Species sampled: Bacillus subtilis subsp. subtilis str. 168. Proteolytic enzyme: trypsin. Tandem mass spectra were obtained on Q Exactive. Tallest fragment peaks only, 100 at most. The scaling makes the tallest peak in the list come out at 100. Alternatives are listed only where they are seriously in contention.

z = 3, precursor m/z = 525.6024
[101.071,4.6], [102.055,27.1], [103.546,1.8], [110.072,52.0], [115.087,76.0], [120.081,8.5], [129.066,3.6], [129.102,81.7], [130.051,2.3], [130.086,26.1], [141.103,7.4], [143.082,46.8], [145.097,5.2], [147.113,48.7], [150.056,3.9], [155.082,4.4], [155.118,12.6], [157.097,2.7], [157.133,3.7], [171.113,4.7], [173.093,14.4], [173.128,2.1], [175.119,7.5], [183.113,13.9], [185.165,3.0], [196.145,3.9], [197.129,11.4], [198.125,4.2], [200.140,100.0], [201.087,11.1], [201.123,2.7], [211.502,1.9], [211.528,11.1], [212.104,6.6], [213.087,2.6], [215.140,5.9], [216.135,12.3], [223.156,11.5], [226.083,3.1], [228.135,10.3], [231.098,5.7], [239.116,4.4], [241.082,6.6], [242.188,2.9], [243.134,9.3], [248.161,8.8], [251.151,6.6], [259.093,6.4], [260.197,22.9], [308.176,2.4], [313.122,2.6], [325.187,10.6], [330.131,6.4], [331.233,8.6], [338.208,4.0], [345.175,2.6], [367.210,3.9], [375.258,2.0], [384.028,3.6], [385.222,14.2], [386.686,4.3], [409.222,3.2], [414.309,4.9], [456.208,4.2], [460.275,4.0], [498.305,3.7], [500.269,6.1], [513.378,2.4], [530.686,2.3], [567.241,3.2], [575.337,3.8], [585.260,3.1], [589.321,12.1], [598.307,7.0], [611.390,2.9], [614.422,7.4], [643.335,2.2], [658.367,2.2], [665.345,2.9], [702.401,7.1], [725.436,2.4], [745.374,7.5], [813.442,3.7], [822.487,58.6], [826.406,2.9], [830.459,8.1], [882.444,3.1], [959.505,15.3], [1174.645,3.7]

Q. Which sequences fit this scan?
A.
#1 AAEESKEQIEEALK (firm, 99%)

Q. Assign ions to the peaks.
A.
mz,ion
129.102,y1-H2O
115.087,a2
147.113,y1
143.082,b2
102.055,imm E
130.086,y1-NH3
260.197,y2
959.505,y8
589.321,y5
331.233,y3
830.459,y7
702.401,y6
330.131,int. AEE
101.071,imm Q
460.275,y4
813.442,y7-NH3
1174.645,y10
242.188,y2-H2O
345.175,int. ESK
643.335,y11-H2O++

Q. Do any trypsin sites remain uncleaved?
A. Count: 1. Location: after K6.

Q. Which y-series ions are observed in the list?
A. y1, y2, y3, y4, y5, y6, y7, y8 and y10.

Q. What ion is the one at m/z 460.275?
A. m/z 460.275 is labelled y4, which refers to the last 4 residues (EALK), charge 1+.